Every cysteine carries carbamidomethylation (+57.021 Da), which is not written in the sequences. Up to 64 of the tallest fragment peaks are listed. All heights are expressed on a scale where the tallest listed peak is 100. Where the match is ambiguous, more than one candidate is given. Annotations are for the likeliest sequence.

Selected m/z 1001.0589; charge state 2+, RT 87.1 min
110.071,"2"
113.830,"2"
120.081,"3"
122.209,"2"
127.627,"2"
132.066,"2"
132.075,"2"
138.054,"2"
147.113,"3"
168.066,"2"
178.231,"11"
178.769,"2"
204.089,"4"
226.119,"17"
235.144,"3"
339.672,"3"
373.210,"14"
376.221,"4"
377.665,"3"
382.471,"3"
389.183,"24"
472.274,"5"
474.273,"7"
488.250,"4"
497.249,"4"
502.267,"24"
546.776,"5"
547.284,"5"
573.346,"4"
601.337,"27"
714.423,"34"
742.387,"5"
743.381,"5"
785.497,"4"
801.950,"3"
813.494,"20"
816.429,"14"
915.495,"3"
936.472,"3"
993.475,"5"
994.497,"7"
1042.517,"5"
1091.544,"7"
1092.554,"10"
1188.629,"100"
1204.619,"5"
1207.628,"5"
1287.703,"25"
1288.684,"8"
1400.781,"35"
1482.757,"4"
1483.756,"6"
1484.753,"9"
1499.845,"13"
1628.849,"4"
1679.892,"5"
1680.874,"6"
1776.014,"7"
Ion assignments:
1188.63 y11
1400.78 y13
714.42 b6
601.34 b5
1287.70 y12
389.18 b3
502.27 b4
813.49 b7
226.12 b2
373.21 y3
1499.85 y14
474.27 a4
1776.01 y16
472.27 y4
785.50 a7
376.22 int YLV
147.11 y1
Top hit: PQYLVLVPSQLYAGVPEK
Estimated probability: 0.99
Next best: none
Molecular formula: C95H149N21O26; Precursor error: +2.5 ppm; Matched intensity: 66%; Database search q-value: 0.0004; Order taken from the database: P1-Q2, P8-G14, P16-E17

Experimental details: The protease here was trypsin. Fragmentation: HCD; instrument: Orbitrap Fusion Lumos.